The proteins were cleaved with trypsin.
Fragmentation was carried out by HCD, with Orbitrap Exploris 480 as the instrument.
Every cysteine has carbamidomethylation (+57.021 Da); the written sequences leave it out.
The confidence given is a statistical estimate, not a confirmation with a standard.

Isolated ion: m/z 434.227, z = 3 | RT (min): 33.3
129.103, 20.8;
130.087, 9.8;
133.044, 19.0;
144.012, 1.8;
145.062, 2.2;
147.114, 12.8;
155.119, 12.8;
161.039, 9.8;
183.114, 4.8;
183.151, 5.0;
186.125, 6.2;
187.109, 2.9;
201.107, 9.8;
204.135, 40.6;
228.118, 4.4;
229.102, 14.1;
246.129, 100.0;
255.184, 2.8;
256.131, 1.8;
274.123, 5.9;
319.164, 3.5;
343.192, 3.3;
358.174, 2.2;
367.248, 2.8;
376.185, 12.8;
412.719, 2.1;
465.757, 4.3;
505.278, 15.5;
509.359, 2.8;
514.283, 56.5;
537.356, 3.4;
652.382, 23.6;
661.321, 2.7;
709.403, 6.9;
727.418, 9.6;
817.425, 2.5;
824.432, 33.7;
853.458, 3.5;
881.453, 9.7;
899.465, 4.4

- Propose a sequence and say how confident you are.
  1) CLPIRGIDGN(deam)GK: 99%

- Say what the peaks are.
  129.10: y_1-18
130.09: y_1-17
133.04: a_1
147.11: y_1
186.13: y_2-18
187.11: y_2-17
204.14: y_2
246.13: a_2
274.12: b_2
319.16: y_3
343.19: y_10^3
358.17: y_4-18
367.25: PIR internal
376.19: y_4
465.76: y_9^2
505.28: y_10-18^2
514.28: y_10^2
537.36: PIRGI internal
652.38: PIRGID internal
661.32: y_7
817.43: y_8